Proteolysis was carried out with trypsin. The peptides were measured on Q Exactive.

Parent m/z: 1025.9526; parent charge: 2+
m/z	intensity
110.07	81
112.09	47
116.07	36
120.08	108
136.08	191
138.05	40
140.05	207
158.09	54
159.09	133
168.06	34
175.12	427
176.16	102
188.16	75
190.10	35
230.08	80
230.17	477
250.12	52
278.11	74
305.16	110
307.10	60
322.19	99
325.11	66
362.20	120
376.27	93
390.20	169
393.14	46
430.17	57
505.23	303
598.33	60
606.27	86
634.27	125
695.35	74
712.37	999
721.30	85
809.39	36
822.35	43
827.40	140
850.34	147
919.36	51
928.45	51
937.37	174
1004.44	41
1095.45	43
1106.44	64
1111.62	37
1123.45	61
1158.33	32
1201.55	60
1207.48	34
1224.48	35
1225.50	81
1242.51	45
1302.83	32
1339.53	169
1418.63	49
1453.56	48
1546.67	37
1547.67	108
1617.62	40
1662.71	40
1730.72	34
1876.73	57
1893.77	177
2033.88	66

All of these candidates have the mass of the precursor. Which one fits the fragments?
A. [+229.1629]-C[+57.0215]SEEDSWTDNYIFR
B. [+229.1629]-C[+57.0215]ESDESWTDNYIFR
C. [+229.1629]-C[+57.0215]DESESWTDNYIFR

Candidate C.

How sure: confident
Ions assigned:
112.09 imm. R-NH3
120.08 imm. F
136.08 imm. Y
158.09 y1-NH3
159.09 imm. W
175.12 y1
230.08 int DN
230.17 intact tag
250.12 int NY-CO
278.11 int NY
305.16 y2-NH3
322.19 y2
362.20 a1
390.20 b1
393.14 int DNY
505.23 b2
598.33 y4
606.27 a3
634.27 b3
695.35 y5-NH3
712.37 y5
721.30 b4
809.39 y6-H2O
822.35 y13-H2O(2+)
827.40 y6
850.34 b5
919.36 b6-H2O
928.45 y7
937.37 b6
1095.45 a7
1123.45 b7
1201.55 y9
1224.48 b8
1339.53 b9
1453.56 b10
1546.67 y12